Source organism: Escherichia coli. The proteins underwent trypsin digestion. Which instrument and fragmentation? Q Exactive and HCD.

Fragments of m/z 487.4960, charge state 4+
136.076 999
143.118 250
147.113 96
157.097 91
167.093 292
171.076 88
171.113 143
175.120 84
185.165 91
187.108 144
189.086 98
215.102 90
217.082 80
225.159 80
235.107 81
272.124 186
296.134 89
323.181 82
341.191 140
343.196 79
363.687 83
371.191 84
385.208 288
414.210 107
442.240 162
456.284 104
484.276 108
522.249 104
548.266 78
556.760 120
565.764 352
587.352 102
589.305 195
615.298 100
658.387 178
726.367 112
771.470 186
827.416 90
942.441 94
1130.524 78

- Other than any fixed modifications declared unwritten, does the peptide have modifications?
  Yes, list carbamidomethylation on H16.

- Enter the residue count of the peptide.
  Peptide length = 17 residues.

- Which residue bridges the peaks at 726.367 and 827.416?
  A gap of 101.049 fits threonine (T), residue mass 101.048.

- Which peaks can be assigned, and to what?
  {"y1": 147.113, "y2": 341.191, "y3": 442.240, "y4": 589.305, "y5": 726.367, "y5++": 363.687, "y6": 827.416, "y6++": 414.210, "y7": 942.441, "y8++": 522.249, "y9": 1130.524, "y9++": 565.764, "y10++": 615.298, "b2": 171.113, "b4": 385.208, "b5": 484.276, "y2-H2O": 323.181, "y9-H2O++": 556.760, "a2": 143.118, "a5": 456.284, "int(GV)": 157.097, "int(ST-H2O)": 171.076, "int(VS)": 187.108, "int(ST)": 189.086, "int(VD)": 215.102, "int(TD)": 217.082, "int(YA)": 235.107, "int(GVD)": 272.124, "int(TH(cam))": 296.134, "int(GVDV)": 371.191, "immonium Y": 136.076}

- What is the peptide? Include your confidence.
  LGVDVYAVSTDTHFTH(cam)K (fairly high)

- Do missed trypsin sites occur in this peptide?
  Missed sites: 0.

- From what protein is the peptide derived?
  Alkyl hydroperoxide reductase C (ahpC, P0AE10), residues 64 to 80.

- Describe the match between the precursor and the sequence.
  The mass error is +0.8 ppm, as the calculated m/z is 487.4956.